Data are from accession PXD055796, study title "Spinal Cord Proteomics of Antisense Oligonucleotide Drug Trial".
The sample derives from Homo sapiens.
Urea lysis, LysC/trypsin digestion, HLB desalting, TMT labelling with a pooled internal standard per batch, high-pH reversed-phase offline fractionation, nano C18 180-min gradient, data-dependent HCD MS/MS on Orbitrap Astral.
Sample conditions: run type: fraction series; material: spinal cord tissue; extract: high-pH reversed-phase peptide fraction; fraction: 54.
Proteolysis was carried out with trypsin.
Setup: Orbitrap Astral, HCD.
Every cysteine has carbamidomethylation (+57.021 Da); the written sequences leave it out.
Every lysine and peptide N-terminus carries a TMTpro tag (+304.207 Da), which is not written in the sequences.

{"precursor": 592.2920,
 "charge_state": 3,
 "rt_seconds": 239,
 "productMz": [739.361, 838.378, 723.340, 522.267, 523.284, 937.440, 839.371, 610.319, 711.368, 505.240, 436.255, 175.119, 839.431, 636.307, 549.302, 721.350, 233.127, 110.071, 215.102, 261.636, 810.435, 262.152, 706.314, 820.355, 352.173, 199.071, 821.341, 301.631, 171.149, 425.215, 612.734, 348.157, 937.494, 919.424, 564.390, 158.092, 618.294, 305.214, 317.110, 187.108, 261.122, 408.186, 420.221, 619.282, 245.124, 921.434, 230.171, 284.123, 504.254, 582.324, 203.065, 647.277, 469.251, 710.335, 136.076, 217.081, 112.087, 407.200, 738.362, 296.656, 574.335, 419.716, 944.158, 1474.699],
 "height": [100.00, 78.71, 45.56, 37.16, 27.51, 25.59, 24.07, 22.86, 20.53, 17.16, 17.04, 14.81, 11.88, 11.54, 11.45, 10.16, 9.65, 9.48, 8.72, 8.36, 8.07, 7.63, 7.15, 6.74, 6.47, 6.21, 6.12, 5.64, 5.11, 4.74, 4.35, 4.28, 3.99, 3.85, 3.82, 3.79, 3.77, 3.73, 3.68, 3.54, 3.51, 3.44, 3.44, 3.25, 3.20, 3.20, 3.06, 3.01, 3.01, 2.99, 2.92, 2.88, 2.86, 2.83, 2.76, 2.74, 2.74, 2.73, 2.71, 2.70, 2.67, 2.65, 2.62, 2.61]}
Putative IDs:
1) MSSEVVDSNPYSR 99%
Modified residues: only the fixed ones; Precursor mass error: +0.8 ppm; Explained intensity: 81%; Backbone bonds with an ion: 12 of 12; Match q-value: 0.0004; Protein match: Ubiquitin-like modifier-activating enzyme 5 (UBA5, Q9GZZ9); Species: Homo sapiens; Observed mass: 1773.854 Da; Order taken from the database: none
Ions assigned: y(1) (175.119); y(2) (262.152); y(3) (425.215); y(4) (522.267); y(4)++ (261.636); y(5) (636.307); y(6) (723.340); y(7) (838.378); y(8) (937.440); b(1) (436.255); b(2) (523.284); b(3) (610.319); b(4) (739.361); b(6) (937.494); y(1)-NH3 (158.092); y(2)-NH3 (245.124); y(3)-H2O (407.200); y(3)-NH3 (408.186); y(4)-H2O (504.254); y(4)-NH3 (505.240); y(5)-H2O (618.294); y(5)-NH3 (619.282); y(6)-NH3 (706.314); y(7)-H2O (820.355); y(7)-NH3 (821.341); y(8)-H2O (919.424); b(4)-H2O (721.350); a(3) (582.324); a(4) (711.368); internal VD-CO (187.108); internal SE-H2O (199.071); internal DS (203.065); internal VD (215.102); internal SE (217.081); internal PY-CO (233.127); internal PY (261.122); internal DSN (317.110); internal PYS (348.157); imm R-NH3 (112.087); imm Y (136.076); tag ion (305.214)